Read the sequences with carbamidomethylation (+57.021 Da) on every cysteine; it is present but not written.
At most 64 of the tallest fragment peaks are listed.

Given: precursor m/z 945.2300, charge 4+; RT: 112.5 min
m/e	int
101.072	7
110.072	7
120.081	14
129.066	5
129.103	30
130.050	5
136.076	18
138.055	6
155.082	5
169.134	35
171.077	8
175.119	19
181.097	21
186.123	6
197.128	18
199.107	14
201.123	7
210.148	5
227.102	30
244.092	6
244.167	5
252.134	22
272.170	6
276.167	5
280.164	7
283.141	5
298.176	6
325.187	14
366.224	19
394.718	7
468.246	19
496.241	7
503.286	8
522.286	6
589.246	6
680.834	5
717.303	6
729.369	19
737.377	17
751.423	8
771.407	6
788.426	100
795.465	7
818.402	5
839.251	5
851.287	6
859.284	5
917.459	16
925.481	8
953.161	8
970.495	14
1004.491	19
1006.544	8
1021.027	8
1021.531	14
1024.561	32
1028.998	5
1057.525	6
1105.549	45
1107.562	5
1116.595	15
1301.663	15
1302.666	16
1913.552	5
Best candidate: SSVKTPEPVVPTAPELQPSTSTDQPVTSEPTSQVTR [strong, 90%]
Modified residues: none
Elemental formula: C161H265N43O61
Mass error: -1.2 ppm
Matched intensity: 46%
Bonds covered: 11 of 35
Source protein: Mediator of DNA damage checkpoint protein 1 (MDC1, Q14676)
Residues: 1153-1188
Protein's organism: Homo sapiens
Neutral mass: 3776.891 Da
Explained peaks: 175.119 [y1]; 276.167 [y2]; 788.426 [y7]; 394.718 [y7++]; 917.459 [y8]; 1004.491 [y9]; 1105.549 [y10]; 1301.663 [y12]; 503.286 [b5]; 729.369 [b7]; 925.481 [b9]; 1024.561 [b10]; 771.407 [y7-NH3]; 1006.544 [b10-H2O]; 280.164 [VPT-H2O internal]; 298.176 [VPT internal]; 325.187 [QPV internal]; 468.246 [PELQ internal]; 496.241 [PTAPE internal]; 589.246 [PSTSTD internal]; 101.072 [imm. Q]; 1302.666 [y12 isotope]

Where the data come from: organism=Homo sapiens. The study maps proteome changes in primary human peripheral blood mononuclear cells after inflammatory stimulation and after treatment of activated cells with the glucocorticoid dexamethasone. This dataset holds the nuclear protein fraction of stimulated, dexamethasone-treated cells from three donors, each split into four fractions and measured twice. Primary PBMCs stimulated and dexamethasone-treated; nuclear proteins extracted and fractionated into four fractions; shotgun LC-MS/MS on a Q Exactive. Experimental condition: material: peripheral blood mononuclear cells; treatment: inflammatory stimulation plus dexamethasone; extract: nuclear proteins; method: Q Exactive LC-MS/MS. Digestion of the proteins employed trypsin. Which fragmentation method? HCD.